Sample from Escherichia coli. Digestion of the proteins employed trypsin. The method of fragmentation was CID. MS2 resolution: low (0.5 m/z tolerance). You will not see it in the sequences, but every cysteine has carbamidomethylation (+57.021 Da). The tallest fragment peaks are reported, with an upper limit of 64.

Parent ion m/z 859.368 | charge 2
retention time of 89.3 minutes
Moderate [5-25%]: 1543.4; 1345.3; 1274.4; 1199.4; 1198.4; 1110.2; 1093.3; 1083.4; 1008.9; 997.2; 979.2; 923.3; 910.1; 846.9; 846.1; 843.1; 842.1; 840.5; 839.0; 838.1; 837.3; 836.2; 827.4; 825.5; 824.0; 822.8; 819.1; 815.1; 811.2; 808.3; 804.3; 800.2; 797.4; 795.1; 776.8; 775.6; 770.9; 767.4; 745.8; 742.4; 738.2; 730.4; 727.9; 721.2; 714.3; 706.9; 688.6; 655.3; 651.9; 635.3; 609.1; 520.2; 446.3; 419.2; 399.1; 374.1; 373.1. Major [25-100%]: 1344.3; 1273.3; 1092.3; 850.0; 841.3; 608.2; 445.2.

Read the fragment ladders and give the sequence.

The precursor's neutral mass is 1716.721 Da, given m/z 859.368 and charge 2+.

From the C-terminus, the y series, with water plus one proton (19.018) as its origin:
y 374.1: +355.1 = a gap, left open
y 445.2: +71.1 = A
y 608.2: +163.0 = Y
y 721.2: +113.0 = L/I
y 808.3: +87.1 = S
y 923.3: +115.0 = D
y 1083.4: +160.1 = C(+57.02)
y 1198.4: +115.0 = D
Last y ion to MH+: 519.3 = a gap, left open

We read the b series from the N-terminus, starting from a proton (1.007):
b 373.1: +372.1 = a mass that would fit W + W
b 520.2: +147.1 = F
b 795.1: +274.9 = a gap consistent with C(+57.02) + D, or F + K/Q, or K/Q + M(+15.99)
b 910.1: +115.0 = D
b 997.2: +87.1 = S
b 1110.2: +113.0 = L/I
b 1273.3: +163.1 = Y
b 1344.3: +71.0 = A
b 1543.4: +199.1 = a gap consistent with A + K/Q
What remains between the final b ion and the whole peptide (MH+, less water)? 156.3 = R

Combined: (372.1 Da)FDCDSLYA(199.1 Da)R. These steps give only the mass of each gap. Leu and Ile weigh the same, so both are written L.

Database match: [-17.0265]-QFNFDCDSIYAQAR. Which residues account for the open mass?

372.1 Da is [-17.0265]-QFN, whose residues add up to 372.143.
199.1 Da is QA, whose residues add up to 199.096.
Peptide mass: 1716.720 Da (calculated).

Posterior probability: 0.99
Fragment assignments: 374.1 y3; 445.2 y4; 608.2 y5; 721.2 y6; 808.3 y7; 923.3 y8; 1083.4 y9; 1198.4 y10; 730.4 y12 2+; 373.1 b3; 520.2 b4; 795.1 b6; 910.1 b7; 997.2 b8; 1110.2 b9; 1273.3 b10; 1344.3 b11; 1543.4 b13; 979.2 b8-H2O; 1092.3 b9-H2O; 850.0 prec-H2O 2+; 446.3 y4 isotope; 609.1 y5 isotope; 1093.3 b9-H2O isotope; 1199.4 y10 isotope; 1274.4 b10 isotope; 1345.3 b11 isotope